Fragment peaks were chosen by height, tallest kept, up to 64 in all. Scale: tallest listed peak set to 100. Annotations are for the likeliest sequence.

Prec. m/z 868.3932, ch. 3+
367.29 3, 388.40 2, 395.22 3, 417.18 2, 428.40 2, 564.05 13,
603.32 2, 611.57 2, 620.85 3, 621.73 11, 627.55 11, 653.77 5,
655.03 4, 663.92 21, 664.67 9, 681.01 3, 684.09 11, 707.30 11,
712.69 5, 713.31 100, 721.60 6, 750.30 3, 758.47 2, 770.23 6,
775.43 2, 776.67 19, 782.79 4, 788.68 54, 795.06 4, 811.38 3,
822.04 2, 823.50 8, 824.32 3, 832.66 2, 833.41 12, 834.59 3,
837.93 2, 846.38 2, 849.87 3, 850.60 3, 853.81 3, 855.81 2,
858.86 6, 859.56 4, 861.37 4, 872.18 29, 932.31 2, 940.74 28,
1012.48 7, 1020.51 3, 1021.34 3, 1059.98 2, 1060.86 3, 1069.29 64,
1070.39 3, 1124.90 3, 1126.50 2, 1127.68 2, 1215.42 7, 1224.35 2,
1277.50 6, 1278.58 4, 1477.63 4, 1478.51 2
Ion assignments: y18+++ (713.31); y18++ (1069.29); y20+++ (788.68); y15++ (872.18); y16++ (940.74); y11++ (663.92); y9++ or b5 (564.05); a7 (833.41); b6-NH3 or y18-H2O+++ (707.30); y16+++ (627.55); y16-H2O+++ or y16-NH3+++ (621.73); y14++ (823.50); y12++ (721.60); b11 (1277.50); b7 (861.37); y7-NH3 (859.56); y13++ (795.06); b13 (1477.63); b11 iso1 (1278.58); y17++ (1020.51); b13 iso1 (1478.51); y3 (428.40); y6-NH3 (758.47); y6 (775.43)
Candidates: {"(-17.03)-QEPEPC(+57.02)HPGFDAESYTFTVPRR": "99%"}
Chemical formula: C115H163N31O37S | Calculated monoisotopic mass: 2602.1547 Da | Precursor mass error: +1.2 ppm | Intensity explained: 72% | Organism: Homo sapiens

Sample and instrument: This sample is of Homo sapiens origin. The instrument used was LTQ FT. Low-resolution MS/MS; allow 0.5 m/z on fragment masses.